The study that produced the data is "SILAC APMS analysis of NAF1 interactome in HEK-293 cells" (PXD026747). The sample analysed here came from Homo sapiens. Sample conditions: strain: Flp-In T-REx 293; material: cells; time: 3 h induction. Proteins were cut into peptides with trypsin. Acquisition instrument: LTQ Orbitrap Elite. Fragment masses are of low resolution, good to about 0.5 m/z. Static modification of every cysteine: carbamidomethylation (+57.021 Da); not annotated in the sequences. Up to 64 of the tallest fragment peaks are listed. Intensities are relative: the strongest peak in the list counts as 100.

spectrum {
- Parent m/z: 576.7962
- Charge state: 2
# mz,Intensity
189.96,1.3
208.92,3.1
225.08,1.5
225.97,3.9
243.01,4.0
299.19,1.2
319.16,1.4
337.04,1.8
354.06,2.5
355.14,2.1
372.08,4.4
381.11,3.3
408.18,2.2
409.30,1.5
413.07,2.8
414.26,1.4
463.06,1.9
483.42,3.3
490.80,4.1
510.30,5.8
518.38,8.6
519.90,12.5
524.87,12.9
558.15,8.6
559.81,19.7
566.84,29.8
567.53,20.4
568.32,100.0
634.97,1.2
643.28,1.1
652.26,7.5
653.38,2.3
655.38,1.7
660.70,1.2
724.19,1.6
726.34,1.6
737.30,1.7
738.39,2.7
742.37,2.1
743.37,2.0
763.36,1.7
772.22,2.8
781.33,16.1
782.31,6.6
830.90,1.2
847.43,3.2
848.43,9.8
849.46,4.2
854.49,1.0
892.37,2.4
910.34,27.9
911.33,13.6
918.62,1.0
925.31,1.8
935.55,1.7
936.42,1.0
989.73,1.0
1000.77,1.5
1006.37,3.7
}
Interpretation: QVAQASHSYR[Label:13C(6)]
Certainty: 0.75
Neutral mass: 1151.578 Da
Fragment annotation: 781.33 = a8; 1006.37 = y9-H2O